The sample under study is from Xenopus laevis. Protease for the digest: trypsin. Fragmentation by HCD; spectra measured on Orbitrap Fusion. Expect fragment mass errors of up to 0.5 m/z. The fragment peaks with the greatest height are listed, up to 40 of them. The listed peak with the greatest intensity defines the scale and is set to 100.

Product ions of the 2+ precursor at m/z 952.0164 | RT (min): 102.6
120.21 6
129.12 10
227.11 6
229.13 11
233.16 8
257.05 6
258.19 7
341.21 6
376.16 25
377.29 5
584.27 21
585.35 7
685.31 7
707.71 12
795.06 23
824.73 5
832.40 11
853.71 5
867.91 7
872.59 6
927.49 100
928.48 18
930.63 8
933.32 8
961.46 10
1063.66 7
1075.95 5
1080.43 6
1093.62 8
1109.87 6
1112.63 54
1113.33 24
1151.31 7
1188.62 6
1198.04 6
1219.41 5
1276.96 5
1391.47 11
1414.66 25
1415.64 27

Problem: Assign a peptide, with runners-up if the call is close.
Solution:
* LDFLPENIEFTPIVQK (confidence 99%)

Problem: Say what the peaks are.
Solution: 584.27: y5 | 685.31: y6 | 832.40: y7 | 961.46: y8 | 1188.62: y10 | 1414.66: y12 | 707.71: y12++ | 229.13: b2 | 376.16: b3 | 257.05: y2-H2O | 258.19: y2-NH3 | 129.12: y1-H2O or y2-H2O++ | 377.29: b3 M+1 | 585.35: y5 M+1 | 1415.64: y12 M+1

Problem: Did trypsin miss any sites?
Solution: No, none.

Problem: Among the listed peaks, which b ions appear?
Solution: b2 and b3.

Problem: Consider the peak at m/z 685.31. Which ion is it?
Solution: m/z: 685.31 | Ion: y6 | Description: the last 6 residues (TPIVQK), charge 1+

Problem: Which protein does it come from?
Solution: Reticulon (rtn4.L, Q6JRV8), residues 776 to 791; it is shared, with other genes numbering 2.